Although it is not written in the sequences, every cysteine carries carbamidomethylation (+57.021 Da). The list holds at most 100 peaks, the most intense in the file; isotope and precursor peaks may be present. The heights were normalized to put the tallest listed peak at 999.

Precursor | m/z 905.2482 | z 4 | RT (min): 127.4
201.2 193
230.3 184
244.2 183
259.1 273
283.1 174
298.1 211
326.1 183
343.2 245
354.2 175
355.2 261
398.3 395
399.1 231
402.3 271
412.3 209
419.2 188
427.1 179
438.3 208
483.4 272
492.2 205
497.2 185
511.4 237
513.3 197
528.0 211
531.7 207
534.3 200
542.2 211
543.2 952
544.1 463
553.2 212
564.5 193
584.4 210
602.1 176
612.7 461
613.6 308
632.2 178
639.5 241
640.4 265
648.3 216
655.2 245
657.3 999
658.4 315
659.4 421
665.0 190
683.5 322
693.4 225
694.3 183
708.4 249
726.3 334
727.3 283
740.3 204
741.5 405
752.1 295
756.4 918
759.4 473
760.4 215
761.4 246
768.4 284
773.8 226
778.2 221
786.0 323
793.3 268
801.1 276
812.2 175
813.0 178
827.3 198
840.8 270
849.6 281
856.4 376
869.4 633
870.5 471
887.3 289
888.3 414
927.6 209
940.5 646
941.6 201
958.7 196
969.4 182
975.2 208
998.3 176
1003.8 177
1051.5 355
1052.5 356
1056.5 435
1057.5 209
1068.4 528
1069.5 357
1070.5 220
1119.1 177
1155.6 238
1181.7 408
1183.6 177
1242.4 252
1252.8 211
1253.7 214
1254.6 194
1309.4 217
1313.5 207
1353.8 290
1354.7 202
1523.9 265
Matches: {"DSLTVSRPAEVSAAEGAGLVIAGLTALQALVNPAEVK": "very high"}
Monoisotopic mass: 3616.9676 Da | Precursor mass error: -1.1 ppm
Assignments: [(543.2, "y5"), (657.3, "y6"), (756.4, "y7"), (869.4, "y8"), (940.5, "y9"), (1181.7, "y11"), (1252.8, "y12"), (1353.8, "y13"), (1523.9, "y15"), (759.4, "b7"), (856.4, "b8"), (927.6, "b9"), (1056.5, "b10"), (1155.6, "b11"), (786.0, "b16 2+"), (1183.6, "b25 2+"), (298.1, "b3-H2O"), (544.1, "y5 isotope"), (658.4, "y6 isotope"), (760.4, "b7 isotope"), (941.6, "y9 isotope"), (1057.5, "b10 isotope"), (1354.7, "y13 isotope")]

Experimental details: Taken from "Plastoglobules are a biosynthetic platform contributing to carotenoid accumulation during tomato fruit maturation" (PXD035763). Species of origin: Solanum lycopersicum. Sample details: strain: Micro-Tom; material: fruit plastoglobules. Protease: trypsin. Note that the instrument was Orbitrap Exploris 480. Fragment masses are of low resolution, good to about 0.5 m/z.